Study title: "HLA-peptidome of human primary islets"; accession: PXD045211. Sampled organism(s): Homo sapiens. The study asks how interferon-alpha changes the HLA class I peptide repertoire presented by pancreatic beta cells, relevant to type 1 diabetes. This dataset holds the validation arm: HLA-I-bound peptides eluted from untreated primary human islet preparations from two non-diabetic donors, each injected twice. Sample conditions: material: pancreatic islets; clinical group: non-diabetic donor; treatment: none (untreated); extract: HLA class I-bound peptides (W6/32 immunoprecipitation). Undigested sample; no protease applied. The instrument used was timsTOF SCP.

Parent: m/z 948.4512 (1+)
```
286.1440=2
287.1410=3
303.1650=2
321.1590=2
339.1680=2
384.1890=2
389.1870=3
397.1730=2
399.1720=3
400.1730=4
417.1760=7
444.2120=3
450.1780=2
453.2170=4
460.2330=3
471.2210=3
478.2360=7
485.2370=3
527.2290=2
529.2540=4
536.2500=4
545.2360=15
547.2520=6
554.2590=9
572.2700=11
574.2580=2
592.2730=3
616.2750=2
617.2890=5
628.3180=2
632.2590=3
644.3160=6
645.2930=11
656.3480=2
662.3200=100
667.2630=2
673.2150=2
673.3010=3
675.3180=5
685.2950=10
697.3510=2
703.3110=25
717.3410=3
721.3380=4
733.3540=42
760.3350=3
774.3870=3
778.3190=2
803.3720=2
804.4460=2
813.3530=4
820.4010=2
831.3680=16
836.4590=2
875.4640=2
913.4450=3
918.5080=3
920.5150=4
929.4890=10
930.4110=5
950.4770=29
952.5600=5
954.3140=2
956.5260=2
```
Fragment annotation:
m/z 662.32: y6
m/z 733.35: y7
m/z 703.31: b7
m/z 831.37: b8
m/z 545.24: internal-PSTMQ
m/z 572.27: b6
m/z 645.29: y6-NH3
m/z 685.30: b7-H2O
m/z 554.26: b6-H2O
m/z 478.24: y4
m/z 417.18: internal-PSTM
m/z 547.25: y5-H2O
m/z 644.32: y6-H2O
m/z 675.32: a7
m/z 813.35: b8-H2O
m/z 471.22: b5
m/z 384.19: b4
m/z 286.14: internal-PST
m/z 803.37: a8
Assignment: SQAPSTMQV
Probability correct: 99%
Modifications: none; Precursor error: +6.0 ppm; Matched intensity: 64%; Bonds covered: 7 of 8; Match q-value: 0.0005; Source protein: Serum response factor (SRF, P11831); Position in protein: 435-443; Order not fixed by the main ion series: S1-Q2